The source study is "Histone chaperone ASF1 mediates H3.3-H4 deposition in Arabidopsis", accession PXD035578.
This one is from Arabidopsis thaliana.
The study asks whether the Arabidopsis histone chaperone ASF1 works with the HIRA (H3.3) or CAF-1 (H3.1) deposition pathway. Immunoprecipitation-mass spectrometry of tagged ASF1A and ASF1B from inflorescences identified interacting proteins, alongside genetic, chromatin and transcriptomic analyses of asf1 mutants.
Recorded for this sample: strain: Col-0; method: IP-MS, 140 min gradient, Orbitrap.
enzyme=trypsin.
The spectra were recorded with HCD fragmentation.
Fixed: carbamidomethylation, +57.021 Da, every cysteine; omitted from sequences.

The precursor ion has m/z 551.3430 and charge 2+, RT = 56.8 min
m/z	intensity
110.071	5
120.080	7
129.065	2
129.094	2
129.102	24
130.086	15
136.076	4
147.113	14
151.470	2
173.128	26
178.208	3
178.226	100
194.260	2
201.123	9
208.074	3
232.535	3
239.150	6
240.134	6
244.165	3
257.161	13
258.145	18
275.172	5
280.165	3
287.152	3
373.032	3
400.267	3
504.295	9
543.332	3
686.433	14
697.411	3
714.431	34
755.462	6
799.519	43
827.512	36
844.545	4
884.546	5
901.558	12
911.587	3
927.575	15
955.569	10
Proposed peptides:
* SLFRPLIQK (prob. 99%)
Theoretical neutral mass: 1100.6706 Da
Mass error: +0.8 ppm
Intensity explained: 65%
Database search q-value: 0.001
Precursor neutral mass: 1100.671 Da
Order not fixed by the main ion series: S1-L2, F3-R4, P5-L6
Labelled peaks: y1 (147.113); y2 (275.172); y7 (901.558); b2 (201.123); b4 (504.295); b6 (714.431); b7 (827.512); b8 (955.569); y1-H2O (129.102); y1-NH3 (130.086); y2-H2O (257.161); y2-NH3 (258.145); y7-NH3 (884.546); b6-NH3 (697.411); a2 (173.128); a6 (686.433); a7 (799.519); a8 (927.575); imm. F (120.080)